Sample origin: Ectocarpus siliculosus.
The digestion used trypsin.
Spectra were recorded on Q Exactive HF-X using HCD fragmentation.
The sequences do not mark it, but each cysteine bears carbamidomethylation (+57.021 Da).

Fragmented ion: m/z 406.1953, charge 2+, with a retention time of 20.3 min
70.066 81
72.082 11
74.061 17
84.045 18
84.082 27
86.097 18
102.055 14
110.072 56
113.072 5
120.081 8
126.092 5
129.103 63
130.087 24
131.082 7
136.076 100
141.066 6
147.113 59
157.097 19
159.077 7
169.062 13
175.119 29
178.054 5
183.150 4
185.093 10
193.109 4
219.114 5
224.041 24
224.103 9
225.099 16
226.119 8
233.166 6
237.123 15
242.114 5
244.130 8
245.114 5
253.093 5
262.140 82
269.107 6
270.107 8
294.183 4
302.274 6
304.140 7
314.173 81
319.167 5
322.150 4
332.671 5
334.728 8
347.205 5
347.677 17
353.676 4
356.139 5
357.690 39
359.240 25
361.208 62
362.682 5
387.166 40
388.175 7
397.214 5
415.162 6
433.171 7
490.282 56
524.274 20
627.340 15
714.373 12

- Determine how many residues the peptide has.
  Its length is 7 residues.

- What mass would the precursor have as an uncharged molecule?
  In daltons, 810.376, from (m/z − 1.00728) × 2.

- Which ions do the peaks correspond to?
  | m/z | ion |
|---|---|
| 136.076 | immonium Y |
| 262.140 | y2 |
| 129.103 | y1-18 |
| 361.208 | y3 |
| 147.113 | y1 |
| 84.082 | immonium K-17 |
| 130.087 | y1-17 |
| 524.274 | y4 |
| 84.045 | immonium E-18 |
| 74.061 | immonium T |
| 102.055 | a1 |
| 169.062 | b2-18 |
| 72.082 | immonium V |
| 244.130 | y2-18 |
| 270.107 | b3-18 |
| 159.077 | a2 |
| 433.171 | b4-18 |
| 332.671 | y6-18^2 |
| 245.114 | y2-17 |

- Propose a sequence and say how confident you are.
    EGTYVDK - almost certain, 99%

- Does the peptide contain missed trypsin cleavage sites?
  No missed cleavages.

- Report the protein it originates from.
  Small ribosomal subunit protein uS17 (Esi_0002_0268, D7FQB6), residues 80 to 86.

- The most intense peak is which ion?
  For m/z 136.076, the assignment is immonium Y: the immonium ion of tyrosine.